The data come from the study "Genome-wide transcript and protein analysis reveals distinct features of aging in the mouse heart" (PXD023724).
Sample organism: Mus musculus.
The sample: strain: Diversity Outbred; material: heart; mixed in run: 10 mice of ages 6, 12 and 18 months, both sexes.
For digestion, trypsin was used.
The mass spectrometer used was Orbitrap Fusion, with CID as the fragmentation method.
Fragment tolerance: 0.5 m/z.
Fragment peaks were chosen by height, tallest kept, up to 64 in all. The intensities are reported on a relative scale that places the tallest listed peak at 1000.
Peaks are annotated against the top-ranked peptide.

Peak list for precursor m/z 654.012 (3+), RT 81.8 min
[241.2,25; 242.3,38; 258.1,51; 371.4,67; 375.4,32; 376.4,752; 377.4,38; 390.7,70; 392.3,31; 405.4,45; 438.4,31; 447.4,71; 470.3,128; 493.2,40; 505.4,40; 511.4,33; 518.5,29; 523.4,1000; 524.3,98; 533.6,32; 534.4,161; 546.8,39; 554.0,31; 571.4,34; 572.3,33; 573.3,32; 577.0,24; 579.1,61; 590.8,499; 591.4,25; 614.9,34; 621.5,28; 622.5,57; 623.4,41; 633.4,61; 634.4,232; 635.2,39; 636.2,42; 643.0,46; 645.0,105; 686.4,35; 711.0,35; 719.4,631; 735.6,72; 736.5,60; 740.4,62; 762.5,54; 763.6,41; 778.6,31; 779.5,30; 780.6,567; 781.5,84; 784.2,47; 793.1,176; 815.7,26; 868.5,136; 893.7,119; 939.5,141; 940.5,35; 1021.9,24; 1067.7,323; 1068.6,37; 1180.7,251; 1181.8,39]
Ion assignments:
376.4 → y1
523.4 → y2
780.6 → y4
893.7 → y5
511.4 → y6++
546.8 → y7++
740.4 → b4
868.5 → b5
939.5 → b6
470.3 → b6++
1067.7 → b7
534.4 → b7++
1180.7 → b8
590.8 → b8++
719.4 → b10++
793.1 → b11++
505.4 → y2-H2O
634.4 → y3-H2O
762.5 → y4-H2O
377.4 → y1 M+1
524.3 → y2 M+1
635.2 → y3-H2O M+1
781.5 → y4 M+1
940.5 → b6 M+1
1068.6 → b7 M+1
1181.8 → b8 M+1
Proposed peptides:
* (+229.16)-SM(+15.99)FEQAQIQEFK(+229.16), probability 0.99
Calculated monoisotopic mass: 1959.0177 Da
Bond coverage: 7 of 11
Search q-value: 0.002